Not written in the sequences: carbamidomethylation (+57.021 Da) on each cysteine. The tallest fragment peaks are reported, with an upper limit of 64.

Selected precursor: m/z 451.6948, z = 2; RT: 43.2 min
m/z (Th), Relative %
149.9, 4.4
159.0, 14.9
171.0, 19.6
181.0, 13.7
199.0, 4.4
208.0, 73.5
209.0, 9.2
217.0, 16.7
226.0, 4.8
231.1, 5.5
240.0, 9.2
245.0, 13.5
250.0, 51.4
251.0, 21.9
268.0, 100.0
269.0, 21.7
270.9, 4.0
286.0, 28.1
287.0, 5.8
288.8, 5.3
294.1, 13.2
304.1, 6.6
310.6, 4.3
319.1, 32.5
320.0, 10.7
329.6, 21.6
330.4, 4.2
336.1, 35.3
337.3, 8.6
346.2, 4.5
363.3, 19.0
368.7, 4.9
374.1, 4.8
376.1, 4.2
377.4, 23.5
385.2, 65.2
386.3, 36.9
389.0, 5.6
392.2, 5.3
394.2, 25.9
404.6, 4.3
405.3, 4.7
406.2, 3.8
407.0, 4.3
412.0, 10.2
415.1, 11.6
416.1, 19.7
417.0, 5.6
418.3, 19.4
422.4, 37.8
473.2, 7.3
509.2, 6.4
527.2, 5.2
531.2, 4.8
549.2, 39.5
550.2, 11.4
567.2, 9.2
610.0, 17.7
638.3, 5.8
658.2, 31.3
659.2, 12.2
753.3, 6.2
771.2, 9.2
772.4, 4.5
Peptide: DEGKHWM
Certainty: 98%
PTMs: none | Formula: C39H55N11O12S | Explained intensity: 23% | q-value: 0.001 | Protein: Argininosuccinate synthase (arg12, O94354) | Location: 404-410 | Protein's organism: Schizosaccharomyces pombe | Observed mass: 901.375 Da
Fragment matches:
149.9  y1
336.1  y2
473.2  y3
658.2  y5
329.6  y5^2
394.2  y6^2
245.0  b2
567.2  b5
753.3  b6
549.2  b5-H2O
217.0  a2
159.0  Imm-W
659.2  y5+i

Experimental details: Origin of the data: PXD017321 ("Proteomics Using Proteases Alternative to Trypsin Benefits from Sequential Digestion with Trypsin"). The specimen is from Schizosaccharomyces pombe OY26. Conditions of this sample: strain: oy26; material: whole cell lysate; extract: in-gel digest with AspN. The enzyme used for digestion was Asp-N. Fragmentation was carried out by CID, with LTQ Orbitrap Elite as the instrument. Fragment m/z values are accurate only to about 0.5.